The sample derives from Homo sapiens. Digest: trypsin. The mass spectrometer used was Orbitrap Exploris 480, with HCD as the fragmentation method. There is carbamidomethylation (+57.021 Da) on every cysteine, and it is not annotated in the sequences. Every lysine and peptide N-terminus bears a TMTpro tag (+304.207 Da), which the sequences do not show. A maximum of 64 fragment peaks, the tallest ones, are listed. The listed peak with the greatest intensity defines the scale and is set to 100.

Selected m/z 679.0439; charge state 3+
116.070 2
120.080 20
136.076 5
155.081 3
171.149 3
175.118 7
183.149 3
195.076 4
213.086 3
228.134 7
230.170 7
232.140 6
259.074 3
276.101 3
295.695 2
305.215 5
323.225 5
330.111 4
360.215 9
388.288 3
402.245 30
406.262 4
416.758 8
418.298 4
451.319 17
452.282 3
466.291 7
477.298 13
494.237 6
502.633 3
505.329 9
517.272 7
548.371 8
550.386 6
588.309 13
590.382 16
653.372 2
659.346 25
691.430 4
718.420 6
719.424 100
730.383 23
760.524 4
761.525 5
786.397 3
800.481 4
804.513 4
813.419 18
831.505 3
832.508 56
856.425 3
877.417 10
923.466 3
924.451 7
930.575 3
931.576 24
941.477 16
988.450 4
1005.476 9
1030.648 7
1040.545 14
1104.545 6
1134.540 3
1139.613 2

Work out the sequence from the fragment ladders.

The precursor ion at m/z 679.0439 carries charge 3+, so its neutral mass is 2034.110 Da.

y ladder (C-terminus first), start = water + proton (19.018):
y1 175.118: +156.100 = R
y2 232.140: +57.022 = G
y4 402.245: +170.105 = possibly A + V, or G + L/I
y5 517.272: +115.027 = maybe D
y6 588.309: +71.037 = A
y7 659.346: +71.037 = A
y8 730.383: +71.037 = A
y9 877.417: +147.034 = M(+15.99)
y10 1005.476: +128.059 = Q
y11 1104.545: +99.069 = V
Final y -> MH+: 930.57 = a gap of unknown composition

b ladder as read from the N-terminus, with a proton (1.007) as the base:
b1 406.262: +405.255 = T with the terminal +304.21
b2 477.298: +71.036 = A
b3 590.382: +113.084 = L/I
b4 719.424: +129.042 = E
b5 832.508: +113.084 = L/I
b6 931.576: +99.068 = V
b7 1030.648: +99.072 = V

These steps get as far as TALELVVQM(ox)AAA<gap 115.027><gap 170.105>GR, leaving the gaps open. Read L as L or I.

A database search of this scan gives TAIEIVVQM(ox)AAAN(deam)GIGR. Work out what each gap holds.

115.027 Da is N(deam), whose residues add up to 115.027.
170.105 Da is GI, whose residues add up to 170.106.
Its calculated mass is 2034.110 Da, and the precursor gives 2034.110.

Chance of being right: 99%
Interpreted peaks: 175.118 [y1], 228.134 [int. VQ], 232.140 [y2], 276.101 [int. QM(ox)], 305.215 [whole tag], 402.245 [y4], 406.262 [b1], 477.298 [b2], 517.272 [y5], 588.309 [y6], 590.382 [b3], 659.346 [y7], 691.430 [a4], 719.424 [b4], 730.383 [y8], 804.513 [a5], 813.419 [y9-CH4SO], 832.508 [b5], 877.417 [y9], 931.576 [b6], 941.477 [y10-CH4SO], 988.450 [y10-NH3], 1005.476 [y10], 1030.648 [b7], 1040.545 [y11-CH4SO], 1104.545 [y11], 1139.613 [y12-CH4SO]